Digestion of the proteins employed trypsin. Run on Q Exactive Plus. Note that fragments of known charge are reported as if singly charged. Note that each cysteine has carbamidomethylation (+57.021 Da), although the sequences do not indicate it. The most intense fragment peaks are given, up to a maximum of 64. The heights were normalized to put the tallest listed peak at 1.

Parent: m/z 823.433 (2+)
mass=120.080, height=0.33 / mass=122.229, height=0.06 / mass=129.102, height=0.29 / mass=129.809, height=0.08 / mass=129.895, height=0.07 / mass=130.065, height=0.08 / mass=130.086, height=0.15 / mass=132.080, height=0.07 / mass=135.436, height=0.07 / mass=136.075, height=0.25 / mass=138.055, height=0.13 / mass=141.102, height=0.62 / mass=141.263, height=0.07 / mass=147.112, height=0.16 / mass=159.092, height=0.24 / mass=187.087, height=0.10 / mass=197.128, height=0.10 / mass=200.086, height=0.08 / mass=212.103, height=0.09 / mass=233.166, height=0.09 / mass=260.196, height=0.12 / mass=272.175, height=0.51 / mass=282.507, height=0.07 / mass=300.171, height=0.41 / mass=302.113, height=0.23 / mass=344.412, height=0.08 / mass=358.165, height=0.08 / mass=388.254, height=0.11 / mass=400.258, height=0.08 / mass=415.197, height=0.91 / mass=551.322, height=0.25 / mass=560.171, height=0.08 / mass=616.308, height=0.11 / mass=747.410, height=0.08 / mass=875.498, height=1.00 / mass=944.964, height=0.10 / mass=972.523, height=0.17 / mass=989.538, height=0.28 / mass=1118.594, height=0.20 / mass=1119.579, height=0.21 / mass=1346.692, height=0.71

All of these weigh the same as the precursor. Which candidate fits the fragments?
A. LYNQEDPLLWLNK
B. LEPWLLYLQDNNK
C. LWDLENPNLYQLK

Answer: C, LWDLENPNLYQLK. Matching b and y ions: 1 for A, 1 for B and 9 for C.

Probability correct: 0.99
Marked peaks: 129.102 (y1-H2O) | 130.086 (y1-NH3) | 136.075 (imm Y) | 147.112 (y1) | 159.092 (imm W) | 212.103 (internal-NP) | 260.196 (y2) | 272.175 (a2) | 300.171 (b2) | 302.113 (internal-WD) | 388.254 (y3) | 415.197 (b3) | 551.322 (y4) | 616.308 (internal-PNLYQ) | 875.498 (y7) | 972.523 (y8-NH3) | 989.538 (y8) | 1346.692 (y11)